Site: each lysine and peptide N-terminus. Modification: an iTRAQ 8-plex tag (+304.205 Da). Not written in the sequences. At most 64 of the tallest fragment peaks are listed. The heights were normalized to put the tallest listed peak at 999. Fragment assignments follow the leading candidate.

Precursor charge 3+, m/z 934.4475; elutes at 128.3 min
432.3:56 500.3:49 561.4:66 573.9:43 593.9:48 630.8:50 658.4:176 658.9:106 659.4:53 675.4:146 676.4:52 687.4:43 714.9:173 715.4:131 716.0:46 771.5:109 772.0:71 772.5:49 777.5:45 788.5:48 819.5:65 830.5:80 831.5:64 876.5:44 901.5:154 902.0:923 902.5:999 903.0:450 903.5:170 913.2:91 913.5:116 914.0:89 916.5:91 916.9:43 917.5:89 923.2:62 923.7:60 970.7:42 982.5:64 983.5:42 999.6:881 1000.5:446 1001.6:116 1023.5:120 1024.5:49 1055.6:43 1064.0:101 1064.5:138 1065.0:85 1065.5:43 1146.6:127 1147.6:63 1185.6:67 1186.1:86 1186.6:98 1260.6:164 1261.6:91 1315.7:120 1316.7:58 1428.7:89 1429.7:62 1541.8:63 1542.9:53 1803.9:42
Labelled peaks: 432.3 (y3), 561.4 (y4), 675.4 (y5), 902.5 (y7), 999.6 (y8), 500.3 (y8++), 1146.6 (y9), 573.9 (y9++), 1260.6 (y10), 630.8 (y10++), 687.4 (y11++), 876.5 (b5), 1023.5 (b6), 1186.6 (b7), 1315.7 (b8), 1428.7 (b9), 714.9 (b9++), 1541.8 (b10), 902.0 (b12++), 1064.0 (b15++), 1185.6 (b17++), 982.5 (y8-NH3), 819.5 (b11-H2O++), 777.5 (a4), 658.4 (y5-NH3 or b8++), 771.5 (b10++ or y6-NH3), 676.4 (y5 isotope), 983.5 (y8-NH3 isotope), 1000.5 (y8 isotope), 1024.5 (b6 isotope), 1147.6 (y9 isotope), 1261.6 (y10 isotope), 1316.7 (b8 isotope), 1429.7 (b9 isotope), 1542.9 (b10 isotope)
Best match: EQQN[Deamidated]AFYEILNM[Oxidation]PNLNEEQR
Estimated probability: 0.45
Close rivals: EQ[Deamidated]QNAFYEILNM[Oxidation]PNLNEEQR (0.25); EQQ[Deamidated]NAFYEILNM[Oxidation]PNLNEEQR (0.25)
Positional isomers that this scan does not fully resolve.
Observed mass: 2800.321 Da

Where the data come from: The sample material stems from Mus musculus. The study asks which proteins bind neuronal PI3K in response to astrocyte-secreted signals. The sample: strain: Ht22; material: cells; extract: PI3K p85 immunoprecipitate; mixed channels: astrocyte conditioned media x3, cell-free media x3, blocking-peptide negative control. The digestion used trypsin. Tandem mass spectra were obtained on Orbitrap Fusion by means of CID fragmentation. Fragment masses are of low resolution, good to about 0.5 m/z.